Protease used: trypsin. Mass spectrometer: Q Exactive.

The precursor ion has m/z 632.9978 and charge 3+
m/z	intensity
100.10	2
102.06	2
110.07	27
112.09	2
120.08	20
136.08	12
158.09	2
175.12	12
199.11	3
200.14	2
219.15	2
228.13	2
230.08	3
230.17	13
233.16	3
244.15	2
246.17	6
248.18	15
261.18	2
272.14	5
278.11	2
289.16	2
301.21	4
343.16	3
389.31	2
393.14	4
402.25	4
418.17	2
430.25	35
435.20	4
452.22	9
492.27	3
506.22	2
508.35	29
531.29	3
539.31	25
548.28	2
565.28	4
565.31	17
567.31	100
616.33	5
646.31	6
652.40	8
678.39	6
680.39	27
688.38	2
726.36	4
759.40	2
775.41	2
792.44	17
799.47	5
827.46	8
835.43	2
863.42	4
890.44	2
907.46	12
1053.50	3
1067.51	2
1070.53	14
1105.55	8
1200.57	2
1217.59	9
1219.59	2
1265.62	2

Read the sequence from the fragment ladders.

From precursor m/z 632.9978 and charge 3+, the neutral mass comes to 1895.972 Da.

y ions, from the C-terminus, starting at water plus a proton (19.018):
y1 175.12: +156.10 = R
y2 289.16: +114.04 = N
y3 452.22: +163.06 = Y
y4 565.31: +113.09 = L/I
y5 678.39: +113.08 = L/I
y6 792.44: +114.05 = N
y7 907.46: +115.02 = D
y8 1070.53: +163.07 = Y
y9 1217.59: +147.06 = F
From the final y ion to the whole peptide (MH+): 679.39 = a gap that this step does not resolve

b ladder as read from the N-terminus, with a proton (1.007) as the base:
b1 301.21: +300.20 = A with the terminal +229.16
b2 430.25: +129.04 = E
b3 567.31: +137.06 = H
b4 680.39: +113.08 = L/I
b5 827.46: +147.07 = F
b7 1105.55: +278.09 = tentatively D + Y, or F + M, or M + M(+15.99), order unknown
b8 1219.59: +114.04 = N

Matched to (+229.16)-AEHLFYDNIIYNR, 1895.973 Da calc. Caveat: nothing in these steps tells L from I.

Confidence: near certain
Explained peaks: 175.12 y1+ | 289.16 y2+ | 452.22 y3+ | 565.31 y4+ | 678.39 y5+ | 792.44 y6+ | 907.46 y7+ | 1070.53 y8+ | 1217.59 y9+ | 301.21 b1+ | 430.25 b2+ | 567.31 b3+ | 680.39 b4+ | 827.46 b5+ | 1105.55 b7+ | 1219.59 b8+ | 158.09 y1-NH3+ | 272.14 y2-NH3+ | 435.20 y3-NH3+ | 548.28 y4-NH3+ | 775.41 y6-NH3+ | 890.44 y7-NH3+ | 1053.50 y8-NH3+ | 1200.57 y9-NH3+ | 402.25 a2+ | 539.31 a3+ | 652.40 a4+ | 799.47 a5+ | 200.14 internal-NI-CO | 228.13 internal-NI | 230.08 internal-DN | 278.11 internal-YN | 343.16 internal-DNI | 393.14 internal-YDN | 506.22 internal-YDNI | 102.06 immonium E | 110.07 immonium H | 112.09 immonium R-NH3 | 120.08 immonium F | 136.08 immonium Y | 230.17 intact tag